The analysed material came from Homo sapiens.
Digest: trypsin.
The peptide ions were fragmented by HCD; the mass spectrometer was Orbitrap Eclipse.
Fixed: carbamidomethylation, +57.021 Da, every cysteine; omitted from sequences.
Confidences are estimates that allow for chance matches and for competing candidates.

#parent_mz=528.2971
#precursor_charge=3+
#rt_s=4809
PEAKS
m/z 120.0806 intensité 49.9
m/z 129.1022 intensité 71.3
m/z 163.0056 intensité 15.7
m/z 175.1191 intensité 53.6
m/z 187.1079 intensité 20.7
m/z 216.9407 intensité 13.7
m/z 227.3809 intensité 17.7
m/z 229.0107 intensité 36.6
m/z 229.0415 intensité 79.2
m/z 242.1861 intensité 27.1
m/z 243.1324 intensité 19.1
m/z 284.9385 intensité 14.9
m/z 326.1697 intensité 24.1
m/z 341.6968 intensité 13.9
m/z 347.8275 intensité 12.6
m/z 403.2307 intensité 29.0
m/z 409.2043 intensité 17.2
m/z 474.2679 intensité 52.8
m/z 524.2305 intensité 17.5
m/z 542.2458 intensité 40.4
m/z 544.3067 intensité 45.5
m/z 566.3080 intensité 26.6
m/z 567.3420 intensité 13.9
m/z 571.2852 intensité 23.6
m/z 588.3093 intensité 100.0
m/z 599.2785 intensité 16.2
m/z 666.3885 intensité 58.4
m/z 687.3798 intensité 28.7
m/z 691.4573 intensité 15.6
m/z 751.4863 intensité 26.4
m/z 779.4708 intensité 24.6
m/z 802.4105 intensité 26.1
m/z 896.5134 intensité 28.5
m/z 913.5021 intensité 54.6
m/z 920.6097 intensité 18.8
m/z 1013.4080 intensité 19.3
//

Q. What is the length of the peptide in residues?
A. A total of 14 residues.

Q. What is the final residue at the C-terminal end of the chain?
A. R = arginine.

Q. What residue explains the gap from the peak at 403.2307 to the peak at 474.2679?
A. The difference is 71.0372, which corresponds to alanine (A), residue mass 71.0371.

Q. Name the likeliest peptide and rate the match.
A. IKIPDLTDVNAIDR (confidence 0.99)

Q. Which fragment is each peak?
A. 588.31 y5, 175.12 y1, 474.27 y4, 542.25 internal-PDLTD, 403.23 y3, 687.38 y6, 896.51 b8, 242.19 b2, 802.41 y7, 326.17 internal-IPD, 571.29 y5-NH3, 567.34 b5

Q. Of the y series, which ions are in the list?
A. y1, y3, y4, y5, y6 and y7.

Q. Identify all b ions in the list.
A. b2, b5 and b8.

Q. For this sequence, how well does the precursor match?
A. m/z (calc) = 528.2982; error = -2.0 ppm.